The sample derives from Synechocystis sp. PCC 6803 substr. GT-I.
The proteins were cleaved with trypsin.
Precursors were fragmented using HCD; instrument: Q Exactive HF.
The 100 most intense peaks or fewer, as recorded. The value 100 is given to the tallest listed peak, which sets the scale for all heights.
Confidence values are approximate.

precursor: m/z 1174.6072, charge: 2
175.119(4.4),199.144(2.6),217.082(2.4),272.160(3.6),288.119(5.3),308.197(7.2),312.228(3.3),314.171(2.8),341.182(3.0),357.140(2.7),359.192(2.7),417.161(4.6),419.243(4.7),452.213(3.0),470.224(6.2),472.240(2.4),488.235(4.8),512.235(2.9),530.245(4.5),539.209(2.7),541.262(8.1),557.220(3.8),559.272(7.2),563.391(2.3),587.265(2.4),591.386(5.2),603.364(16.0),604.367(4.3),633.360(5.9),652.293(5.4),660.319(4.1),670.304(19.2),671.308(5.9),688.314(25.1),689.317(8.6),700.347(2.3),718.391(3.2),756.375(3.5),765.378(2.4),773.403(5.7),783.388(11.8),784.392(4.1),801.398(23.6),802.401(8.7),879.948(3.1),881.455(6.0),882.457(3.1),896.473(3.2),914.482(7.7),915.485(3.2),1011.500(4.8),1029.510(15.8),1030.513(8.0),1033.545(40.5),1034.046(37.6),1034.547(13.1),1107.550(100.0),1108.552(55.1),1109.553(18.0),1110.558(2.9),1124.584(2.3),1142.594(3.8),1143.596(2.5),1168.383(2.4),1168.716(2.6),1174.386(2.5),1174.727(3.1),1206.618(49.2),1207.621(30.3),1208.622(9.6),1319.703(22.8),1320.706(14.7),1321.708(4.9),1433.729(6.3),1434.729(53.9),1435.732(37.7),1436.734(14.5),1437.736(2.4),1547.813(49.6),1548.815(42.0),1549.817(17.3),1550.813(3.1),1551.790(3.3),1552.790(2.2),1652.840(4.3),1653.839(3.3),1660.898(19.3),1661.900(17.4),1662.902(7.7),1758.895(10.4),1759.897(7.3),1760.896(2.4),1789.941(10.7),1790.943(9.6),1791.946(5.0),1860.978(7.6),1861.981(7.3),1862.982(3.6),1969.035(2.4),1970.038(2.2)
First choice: TGLSEAEIIDIVPEYDAIMLR 99%
Calculated mass: 2347.1981 Da
Precursor error: +0.7 ppm
Share of listed intensity explained: 80%
Cleavages seen: 15 of 20
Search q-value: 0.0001
Organism: Synechocystis sp.
Residues whose order the peaks leave open: T1-L3, P13-E14, A17-I18, M19-L20
Annotated peaks:
175.119,y1
419.243,y3
603.364,y5
718.391,y6
881.455,y7
1107.550,y9
1206.618,y10
1319.703,y11
1434.729,y12
1547.813,y13
1660.898,y14
1789.941,y15
1860.978,y16
272.160,b3
359.192,b4
488.235,b5
559.272,b6
688.314,b7
801.398,b8
914.482,b9
1029.510,b10
1142.594,b11
341.182,b4-H2O
470.224,b5-H2O
541.262,b6-H2O
670.304,b7-H2O
783.388,b8-H2O
896.473,b9-H2O
1011.500,b10-H2O
1124.584,b11-H2O
660.319,a7
773.403,a8
217.082,internal SE
288.119,internal SEA
314.171,internal AEI
417.161,internal SEAE
689.317,internal PEYDAI
604.367,y5 M+1
671.308,b7-H2O M+1
784.392,b8-H2O M+1
802.401,b8 M+1
882.457,y7 M+1
915.485,b9 M+1
1030.513,b10 M+1
1108.552,y9 M+1
1109.553,y9 M+2
1110.558,y9 M+3
1143.596,b11 M+1
1207.621,y10 M+1
1208.622,y10 M+2
1320.706,y11 M+1
1321.708,y11 M+2
1435.732,y12 M+1
1436.734,y12 M+2
1437.736,y12 M+3
1548.815,y13 M+1
1549.817,y13 M+2
1550.813,y13 M+3
1661.900,y14 M+1
1662.902,y14 M+2
1790.943,y15 M+1
1791.946,y15 M+2
1861.981,y16 M+1
1862.982,y16 M+2